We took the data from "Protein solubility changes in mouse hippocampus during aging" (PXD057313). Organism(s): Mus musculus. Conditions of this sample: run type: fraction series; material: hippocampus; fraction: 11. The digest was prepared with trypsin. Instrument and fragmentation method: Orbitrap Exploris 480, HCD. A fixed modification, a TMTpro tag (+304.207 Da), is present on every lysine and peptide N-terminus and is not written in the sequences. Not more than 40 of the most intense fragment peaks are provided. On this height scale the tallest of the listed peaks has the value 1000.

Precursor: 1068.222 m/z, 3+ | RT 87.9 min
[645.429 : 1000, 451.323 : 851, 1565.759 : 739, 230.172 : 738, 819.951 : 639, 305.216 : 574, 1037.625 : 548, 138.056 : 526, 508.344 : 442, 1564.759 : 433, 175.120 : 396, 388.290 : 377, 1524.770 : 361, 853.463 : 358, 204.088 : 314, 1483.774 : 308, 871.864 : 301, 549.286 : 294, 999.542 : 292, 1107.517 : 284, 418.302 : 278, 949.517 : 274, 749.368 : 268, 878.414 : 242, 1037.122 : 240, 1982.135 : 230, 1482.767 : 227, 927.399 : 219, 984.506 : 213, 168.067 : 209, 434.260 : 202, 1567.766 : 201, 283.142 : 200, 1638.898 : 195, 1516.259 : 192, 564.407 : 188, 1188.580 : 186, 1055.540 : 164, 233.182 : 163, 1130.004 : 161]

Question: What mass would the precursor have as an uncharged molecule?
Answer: 3201.644 Da, i.e. (m/z − 1.00728) × 3.

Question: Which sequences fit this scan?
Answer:
#1 EDAEEQTVKPGPEEAMSEEGK - high

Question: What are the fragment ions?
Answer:
* 451.32 = y1
* 508.34 = y2
* 853.46 = y5
* 984.51 = y6
* 1055.54 = y7
* 1564.76 = y12
* 434.26 = b1
* 549.29 = b2
* 749.37 = b4
* 878.41 = b5
* 1107.52 = b7
* 1638.90 = b9
* 819.95 = b9^2
* 1188.58 = b8-H2O
* 305.22 = tag ion
* 1565.76 = y12 13C

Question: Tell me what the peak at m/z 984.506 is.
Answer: The signal at m/z 984.506 is annotated y6: the last 6 residues (MSEEGK), charge 1+.

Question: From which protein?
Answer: Microtubule-associated protein 1A (Map1a, Q9QYR6), residues 1036 to 1056.